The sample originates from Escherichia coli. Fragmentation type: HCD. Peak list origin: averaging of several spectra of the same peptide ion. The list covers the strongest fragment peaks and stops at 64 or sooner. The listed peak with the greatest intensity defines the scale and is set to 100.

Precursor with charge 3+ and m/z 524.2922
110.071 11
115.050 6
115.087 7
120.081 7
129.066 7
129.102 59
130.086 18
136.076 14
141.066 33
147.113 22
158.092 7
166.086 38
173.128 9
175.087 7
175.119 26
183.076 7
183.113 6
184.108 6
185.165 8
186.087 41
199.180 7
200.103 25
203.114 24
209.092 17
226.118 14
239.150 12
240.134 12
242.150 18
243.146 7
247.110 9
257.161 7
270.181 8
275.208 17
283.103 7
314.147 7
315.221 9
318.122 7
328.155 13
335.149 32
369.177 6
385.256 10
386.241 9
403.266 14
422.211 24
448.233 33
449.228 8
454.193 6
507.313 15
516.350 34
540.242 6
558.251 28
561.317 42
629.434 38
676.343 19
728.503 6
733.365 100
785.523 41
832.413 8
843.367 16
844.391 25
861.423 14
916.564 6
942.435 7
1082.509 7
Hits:
1) NKEGEPMGVIIQKK	99%
Elemental formula: C68H119N19O21S | Calculated monoisotopic mass: 1569.8549 Da | Bonds covered: 10 of 13 | Protein match: Arginine--tRNA ligase (argS, P11875) | Organism: Escherichia coli | Residues the ladder does not order: N1-K2, E3-E5
Ions assigned: 129.102 (y(1)-H2O), 785.523 (y(7)), 629.434 (y(5)), 516.350 (y(4)), 558.251 (b(5)), 147.113 (y(1)), 130.086 (y(1)-NH3), 275.208 (y(2)), 843.367 (b(8)), 507.313 (y(9) 2+), 403.266 (y(3)), 226.118 (b(2)-NH3), 328.155 (b(6) 2+), 385.256 (y(3)-H2O), 386.241 (y(3)-NH3), 315.221 (y(5) 2+), 270.181 (int(GVI)), 243.146 (b(2)), 942.435 (b(9)), 916.564 (y(8)), 728.503 (y(6)), 540.242 (b(5)-H2O)